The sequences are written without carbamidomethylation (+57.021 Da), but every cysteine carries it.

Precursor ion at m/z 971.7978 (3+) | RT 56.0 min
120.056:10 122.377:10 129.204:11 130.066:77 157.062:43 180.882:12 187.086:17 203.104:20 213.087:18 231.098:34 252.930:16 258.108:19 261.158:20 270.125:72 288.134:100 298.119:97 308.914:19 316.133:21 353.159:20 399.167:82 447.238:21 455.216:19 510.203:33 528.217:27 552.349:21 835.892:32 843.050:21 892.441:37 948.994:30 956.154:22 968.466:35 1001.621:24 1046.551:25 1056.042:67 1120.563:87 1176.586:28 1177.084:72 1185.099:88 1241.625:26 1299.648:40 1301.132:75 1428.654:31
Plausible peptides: {"EWTEQETLLLLEALEM[Oxidation]YKDDWNK": "90%"}
Chemical formula: C131H197N29O44S
Calculated mass: 2912.3790 Da
Error: -2.5 ppm
Order not fixed by the main ion series: E1-W2, T3-Q5, T7-L8, L11-E12, A13-M16, Y17-D19, N22-K23
Peaks accounted for: 203.104 -> TE-CO internal, 213.087 -> TE-H2O internal, 231.098 -> TE internal, 261.158 -> y2, 288.134 -> a2, 298.119 -> b2-H2O, 316.133 -> b2, 399.167 -> b3-H2O, 447.238 -> y3, 528.217 -> b4-H2O, 835.892 -> y13²⁺, 892.441 -> y14²⁺, 948.994 -> y15²⁺, 968.466 -> y7, 1056.042 -> y17²⁺, 1120.563 -> y18²⁺, 1176.586 -> b19²⁺, 1177.084 -> b19²⁺ isotope, 1299.648 -> y21²⁺, 1428.654 -> y11

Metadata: Origin (species): Homo sapiens. The protease here was trypsin. Fragmented using HCD.